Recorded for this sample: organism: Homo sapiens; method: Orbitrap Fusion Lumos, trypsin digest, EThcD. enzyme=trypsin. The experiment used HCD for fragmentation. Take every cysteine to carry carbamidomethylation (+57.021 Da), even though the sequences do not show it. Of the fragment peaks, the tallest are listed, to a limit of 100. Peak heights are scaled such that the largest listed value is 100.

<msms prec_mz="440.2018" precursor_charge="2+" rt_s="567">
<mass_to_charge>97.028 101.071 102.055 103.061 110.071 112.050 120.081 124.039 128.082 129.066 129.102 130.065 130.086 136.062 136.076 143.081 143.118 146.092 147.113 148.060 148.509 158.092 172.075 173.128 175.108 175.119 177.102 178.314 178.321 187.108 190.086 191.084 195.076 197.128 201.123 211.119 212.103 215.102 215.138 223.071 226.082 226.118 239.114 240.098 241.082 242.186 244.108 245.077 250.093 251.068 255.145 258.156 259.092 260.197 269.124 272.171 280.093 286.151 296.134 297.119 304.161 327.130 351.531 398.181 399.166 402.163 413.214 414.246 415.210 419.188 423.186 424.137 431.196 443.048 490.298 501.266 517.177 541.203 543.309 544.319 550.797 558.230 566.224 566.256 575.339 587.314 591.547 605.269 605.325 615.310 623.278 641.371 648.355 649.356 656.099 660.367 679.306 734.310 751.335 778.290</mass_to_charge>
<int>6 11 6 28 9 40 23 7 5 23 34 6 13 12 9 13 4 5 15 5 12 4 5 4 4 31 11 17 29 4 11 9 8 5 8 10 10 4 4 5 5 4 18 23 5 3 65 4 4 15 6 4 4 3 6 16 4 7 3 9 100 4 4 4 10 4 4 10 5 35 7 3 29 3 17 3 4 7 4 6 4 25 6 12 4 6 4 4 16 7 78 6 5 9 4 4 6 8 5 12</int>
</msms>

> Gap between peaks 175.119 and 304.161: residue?
They sit 129.042 apart, and that matches glutamate (E) (residue mass 129.043).

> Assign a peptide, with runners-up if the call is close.
QQGFDER
How sure: 99%

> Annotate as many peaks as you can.
101.071 [a1+], 102.055 [immonium E], 120.081 [immonium F], 158.092 [y1-NH3+], 175.119 [y1+], 239.114 [b2-H2O+], 240.098 [b2-NH3+], 286.151 [a3+], 296.134 [b3-H2O+], 297.119 [b3-NH3+], 304.161 [y2+], 402.163 [y3-NH3+], 419.188 [y3+], 431.196 [precursor-H2O++], 558.230 [b5-H2O+], 566.256 [y4+], 605.269 [y5-H2O+], 623.278 [y5+], 734.310 [y6-NH3+], 751.335 [y6+]

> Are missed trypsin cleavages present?
There are none.